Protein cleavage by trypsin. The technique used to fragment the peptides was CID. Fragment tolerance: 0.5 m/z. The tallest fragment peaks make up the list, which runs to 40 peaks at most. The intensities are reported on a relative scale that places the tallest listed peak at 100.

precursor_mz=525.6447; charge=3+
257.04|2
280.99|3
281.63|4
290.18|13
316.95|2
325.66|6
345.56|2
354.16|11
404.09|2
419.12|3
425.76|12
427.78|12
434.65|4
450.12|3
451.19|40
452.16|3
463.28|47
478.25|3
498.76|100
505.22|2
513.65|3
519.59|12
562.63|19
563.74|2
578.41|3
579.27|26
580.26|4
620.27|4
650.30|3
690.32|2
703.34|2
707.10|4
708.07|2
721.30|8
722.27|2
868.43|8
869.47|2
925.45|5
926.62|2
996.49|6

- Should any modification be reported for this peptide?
  The answer is yes: an iTRAQ 8-plex tag on the N-terminus and an iTRAQ 8-plex tag on K9.

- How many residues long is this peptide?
  9 amino acid residues.

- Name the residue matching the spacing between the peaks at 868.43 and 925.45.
  Between the peaks lies a gap of 57.02, matching glycine (G), for which the residue mass is 57.02.

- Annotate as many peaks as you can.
  451.19 (y1) | 579.27 (y2) | 290.18 (y2(2+)) | 650.30 (y3) | 325.66 (y3(2+)) | 354.16 (y4(2+)) | 427.78 (y5(2+)) | 478.25 (y6(2+)) | 620.27 (b3) | 721.30 (b4) | 868.43 (b5) | 434.65 (b5(2+)) | 925.45 (b6) | 463.28 (b6(2+)) | 996.49 (b7) | 498.76 (b7(2+)) | 562.63 (b8(2+)) | 690.32 (y4-NH3) | 578.41 (y8-H2O(2+)) | 425.76 (b5-H2O(2+)) | 519.59 (p-H2O(3+)) | 452.16 (y1 iso1) | 580.26 (y2 iso1) | 722.27 (b4 iso1) | 869.47 (b5 iso1) | 926.62 (b6 iso1)

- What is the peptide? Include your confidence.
  [+304.2054]-PAFTFGAQK[+304.2054], 99%

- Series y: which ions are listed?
  y1, y2, y3, y4, y5 and y6.

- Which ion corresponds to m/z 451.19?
  m/z 451.19 is y1: the last residue (K), charge 1+.

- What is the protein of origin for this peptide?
  Nucleoporin NSP1 (NSP1, P14907), residues 586 to 594.